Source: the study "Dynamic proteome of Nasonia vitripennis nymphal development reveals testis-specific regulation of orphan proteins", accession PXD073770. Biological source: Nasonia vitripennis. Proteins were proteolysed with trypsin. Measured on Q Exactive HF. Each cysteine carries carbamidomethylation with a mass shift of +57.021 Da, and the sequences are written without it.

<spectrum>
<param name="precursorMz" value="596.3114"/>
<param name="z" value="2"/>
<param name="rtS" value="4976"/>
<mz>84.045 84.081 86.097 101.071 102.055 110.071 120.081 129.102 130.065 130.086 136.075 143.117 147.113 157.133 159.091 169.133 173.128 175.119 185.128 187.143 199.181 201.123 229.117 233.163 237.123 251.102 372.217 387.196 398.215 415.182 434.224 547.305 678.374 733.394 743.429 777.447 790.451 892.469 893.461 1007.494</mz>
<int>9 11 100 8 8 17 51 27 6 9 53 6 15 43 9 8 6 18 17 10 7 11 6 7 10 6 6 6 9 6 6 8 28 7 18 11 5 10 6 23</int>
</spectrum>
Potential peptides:
- ALDDVGFWLR - secure
Modifications: none
Formula: C56H82N14O15
Calculated monoisotopic mass: 1190.6084 Da
Cleavages seen: 5 of 9
Neutral mass: 1190.608 Da
Order not fixed by the main ion series: A1-L2, G6-L9
Peak labels:
86.10 → imm. L/I
120.08 → imm. F
157.13 → a2
159.09 → imm. W
175.12 → y1
185.13 → b2
201.12 → internal LD-CO
229.12 → internal LD
415.18 → b4
678.37 → y5
777.45 → y6
892.47 → y7
1007.49 → y8